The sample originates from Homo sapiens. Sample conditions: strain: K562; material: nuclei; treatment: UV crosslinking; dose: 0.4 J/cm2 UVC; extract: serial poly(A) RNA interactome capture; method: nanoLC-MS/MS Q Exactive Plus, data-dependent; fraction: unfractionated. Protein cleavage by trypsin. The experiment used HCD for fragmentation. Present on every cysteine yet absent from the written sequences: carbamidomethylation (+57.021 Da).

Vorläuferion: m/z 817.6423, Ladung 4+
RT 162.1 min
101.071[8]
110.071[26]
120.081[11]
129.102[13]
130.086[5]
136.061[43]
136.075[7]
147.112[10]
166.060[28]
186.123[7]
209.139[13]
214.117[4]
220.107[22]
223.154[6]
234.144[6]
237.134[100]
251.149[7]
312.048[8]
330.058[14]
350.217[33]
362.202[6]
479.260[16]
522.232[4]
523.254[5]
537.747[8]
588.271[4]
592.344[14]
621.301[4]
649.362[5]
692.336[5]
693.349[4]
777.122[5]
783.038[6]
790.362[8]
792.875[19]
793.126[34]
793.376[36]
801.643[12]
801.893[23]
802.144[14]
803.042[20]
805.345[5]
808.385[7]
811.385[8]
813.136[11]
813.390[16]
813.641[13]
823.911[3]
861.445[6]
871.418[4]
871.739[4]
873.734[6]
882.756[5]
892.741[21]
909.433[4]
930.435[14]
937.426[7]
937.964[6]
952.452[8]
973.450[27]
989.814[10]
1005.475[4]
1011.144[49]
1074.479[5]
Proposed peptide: VHIEIGPDGRVTGEADVEFATHEDAVAAM(ox)SK
Posterior probability: 0.99
Alternative assignments: none
Elemental formula: C139H219N39O50S; Monoisotopic mass: 3266.5514 Da; Error: -3.4 ppm; Matched intensity: 74%; Bond coverage: 17 of 30
Peak assignments: 237.134 (b2) | 1011.144 (y29^3) | 793.376 (y30^4+2i) | 793.126 (y30^4+i) | 350.217 (b3) | 973.450 (y28^3) | 110.071 (imm. H) | 801.893 (precursor-CH4SO^4+i) | 892.741 (y26^3) | 803.042 (y23^3) | 792.875 (y30^4) | 813.390 (precursor-NH3^4) | 479.260 (b4) | 802.144 (precursor-CH4SO^4+2i) | 930.435 (y27^3) | 592.344 (b5) | 209.139 (a2) | 129.102 (y1-H2O) | 813.641 (precursor-NH3^4+i) | 801.643 (precursor-CH4SO^4) | 120.081 (imm. F) | 813.136 (precursor-H2O^4) | 147.112 (y1) | 811.385 (y15^2) | 537.747 (y10^2) | 808.385 (y8) | 937.426 (y9) | 251.149 (internal-HI) | 234.144 (y2) | 861.445 (b8) | 937.964 (b18^2) | 873.734 (y25^3) | 223.154 (internal-HI-CO) | 882.756 (b25^3) | 523.254 (y5) | 130.086 (y1-NH3) | 649.362 (b6) | 1074.479 (y10) | 588.271 (y11^2) | 823.911 (b16^2)